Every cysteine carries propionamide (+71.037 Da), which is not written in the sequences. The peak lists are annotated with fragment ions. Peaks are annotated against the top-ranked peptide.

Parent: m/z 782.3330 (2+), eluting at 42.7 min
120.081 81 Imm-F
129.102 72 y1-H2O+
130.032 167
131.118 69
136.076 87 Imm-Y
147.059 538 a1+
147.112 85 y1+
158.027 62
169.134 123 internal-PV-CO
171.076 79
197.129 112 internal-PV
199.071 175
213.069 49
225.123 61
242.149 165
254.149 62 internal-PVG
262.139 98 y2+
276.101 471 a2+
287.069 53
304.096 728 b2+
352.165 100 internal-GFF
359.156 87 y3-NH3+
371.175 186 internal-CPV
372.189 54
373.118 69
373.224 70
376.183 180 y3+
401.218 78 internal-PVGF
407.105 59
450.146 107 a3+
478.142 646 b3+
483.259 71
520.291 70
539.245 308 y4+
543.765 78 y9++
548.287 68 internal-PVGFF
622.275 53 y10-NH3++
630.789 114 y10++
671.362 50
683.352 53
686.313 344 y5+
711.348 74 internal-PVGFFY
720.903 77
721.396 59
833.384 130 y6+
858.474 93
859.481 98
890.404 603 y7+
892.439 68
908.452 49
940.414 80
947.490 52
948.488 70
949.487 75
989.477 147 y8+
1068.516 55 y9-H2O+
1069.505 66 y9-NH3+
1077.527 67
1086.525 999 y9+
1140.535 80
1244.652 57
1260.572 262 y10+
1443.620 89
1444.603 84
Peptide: CECPVGFFYNDK, 0.99
Precursor mass error: -1.2 ppm
Explained intensity: 74%
Cleavages seen: 10 of 11
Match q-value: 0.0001
Taxon: Homo sapiens
Order taken from the database: C1-E2

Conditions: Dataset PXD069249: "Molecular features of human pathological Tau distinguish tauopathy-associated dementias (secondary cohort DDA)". Sample source (organism): Homo sapiens. Sample conditions: material: brain tissue, Brodmann area 39; extract: sarkosyl-insoluble fraction; clinical group: progressive supranuclear palsy. The sample was digested using trypsin. Recorded with HCD fragmentation (instrument: Q Exactive HF).